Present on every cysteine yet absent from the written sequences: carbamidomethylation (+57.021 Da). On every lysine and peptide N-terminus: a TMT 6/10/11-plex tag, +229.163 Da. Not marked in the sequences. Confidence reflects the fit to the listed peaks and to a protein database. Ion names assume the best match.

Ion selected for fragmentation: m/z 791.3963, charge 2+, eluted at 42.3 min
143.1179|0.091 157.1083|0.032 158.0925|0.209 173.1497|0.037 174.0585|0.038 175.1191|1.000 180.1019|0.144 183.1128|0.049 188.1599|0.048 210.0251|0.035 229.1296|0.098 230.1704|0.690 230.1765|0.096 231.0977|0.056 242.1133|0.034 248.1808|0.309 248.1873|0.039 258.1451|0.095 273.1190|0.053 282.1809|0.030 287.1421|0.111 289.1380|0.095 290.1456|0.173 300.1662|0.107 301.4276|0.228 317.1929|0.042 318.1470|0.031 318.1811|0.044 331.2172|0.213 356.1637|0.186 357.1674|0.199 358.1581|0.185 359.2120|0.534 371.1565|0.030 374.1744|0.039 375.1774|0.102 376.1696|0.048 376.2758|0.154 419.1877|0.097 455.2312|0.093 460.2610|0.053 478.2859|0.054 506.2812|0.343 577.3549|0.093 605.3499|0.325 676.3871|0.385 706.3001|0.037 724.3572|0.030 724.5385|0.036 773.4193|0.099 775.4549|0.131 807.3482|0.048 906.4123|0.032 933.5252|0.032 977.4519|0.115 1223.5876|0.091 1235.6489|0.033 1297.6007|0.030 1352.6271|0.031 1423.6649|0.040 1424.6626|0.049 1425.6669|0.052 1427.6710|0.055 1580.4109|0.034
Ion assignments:
157.11  y1-H2O
158.09  y1-NH3
175.12  y1
230.17  intact tag
231.10  int TE
258.15  int VTG
273.12  y2-NH3
290.15  y2
318.18  int FVA
331.22  a1
359.21  b1
419.19  y3
478.29  a2
506.28  b2
577.35  a3
605.35  b3
676.39  b4
706.30  y6
775.45  b5
807.35  y7
906.41  y8
933.53  b7
977.45  y9
1223.59  y11
Best match: EFVAVTGTEEDR
Conf.: highly likely, 90%
PTMs: only the fixed ones; Calculated monoisotopic mass: 1580.7885 Da; Precursor mass error: -6.6 ppm; Intensity explained: 60%; Cleavages seen: 10 of 11; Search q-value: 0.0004; Source protein: NSFL1 cofactor p47 (Nsfl1c, Q9CZ44); Protein positions: 11-22; Observed mass: 1580.778 Da

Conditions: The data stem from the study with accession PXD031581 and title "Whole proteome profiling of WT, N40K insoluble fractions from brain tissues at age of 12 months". Organism of origin: Mus musculus. enzyme=trypsin. Fragmentation: HCD; instrument: Q Exactive HF.